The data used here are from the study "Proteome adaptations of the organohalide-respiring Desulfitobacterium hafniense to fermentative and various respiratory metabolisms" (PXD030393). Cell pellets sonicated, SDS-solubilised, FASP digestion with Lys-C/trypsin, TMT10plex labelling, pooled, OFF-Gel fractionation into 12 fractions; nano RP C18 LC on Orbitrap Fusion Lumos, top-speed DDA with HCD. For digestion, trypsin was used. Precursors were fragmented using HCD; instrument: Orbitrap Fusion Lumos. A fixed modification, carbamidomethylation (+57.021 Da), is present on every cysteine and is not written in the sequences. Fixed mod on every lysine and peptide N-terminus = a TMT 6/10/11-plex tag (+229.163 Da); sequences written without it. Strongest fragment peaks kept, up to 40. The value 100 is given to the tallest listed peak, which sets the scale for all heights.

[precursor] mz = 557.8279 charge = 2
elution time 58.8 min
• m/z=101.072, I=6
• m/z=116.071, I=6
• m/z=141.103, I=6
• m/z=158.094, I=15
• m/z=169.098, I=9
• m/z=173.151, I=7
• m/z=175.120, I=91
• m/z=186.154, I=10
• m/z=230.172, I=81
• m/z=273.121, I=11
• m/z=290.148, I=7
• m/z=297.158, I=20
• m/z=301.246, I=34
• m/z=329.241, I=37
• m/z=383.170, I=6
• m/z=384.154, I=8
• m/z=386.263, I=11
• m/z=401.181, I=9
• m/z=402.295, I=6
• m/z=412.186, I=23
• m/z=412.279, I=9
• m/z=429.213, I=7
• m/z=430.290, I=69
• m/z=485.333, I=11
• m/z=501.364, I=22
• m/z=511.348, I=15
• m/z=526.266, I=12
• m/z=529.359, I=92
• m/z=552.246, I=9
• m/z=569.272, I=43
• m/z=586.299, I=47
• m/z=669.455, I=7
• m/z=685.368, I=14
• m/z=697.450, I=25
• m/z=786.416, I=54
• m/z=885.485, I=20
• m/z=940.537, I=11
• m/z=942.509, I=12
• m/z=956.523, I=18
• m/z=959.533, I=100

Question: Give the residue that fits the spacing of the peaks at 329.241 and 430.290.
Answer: The residue matching the gap of 101.049 is threonine (T), residue mass 101.048.

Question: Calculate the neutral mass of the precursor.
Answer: (m/z − 1.00728) × 2 = 1113.641 Da.

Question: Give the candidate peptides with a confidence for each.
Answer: {"VTVPAQDR": "very strong, 99%"}

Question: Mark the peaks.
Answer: 529.359 b3, 175.120 y1, 230.172 tag ion, 430.290 b2, 786.416 y7, 586.299 y5, 569.272 y5-NH3, 329.241 b1, 301.246 a1, 697.450 b5, 412.186 internal PAQD, 501.364 a3, 297.158 internal PAQ, 511.348 b3-H2O, 158.094 y1-NH3, 685.368 y6, 273.121 y2-NH3, 940.537 b7, 412.279 b2-H2O, 169.098 internal PA, 401.181 y3-NH3, 669.455 a5, 290.148 y2, 141.103 internal PA-CO, 101.072 imm(Q), 402.295 a2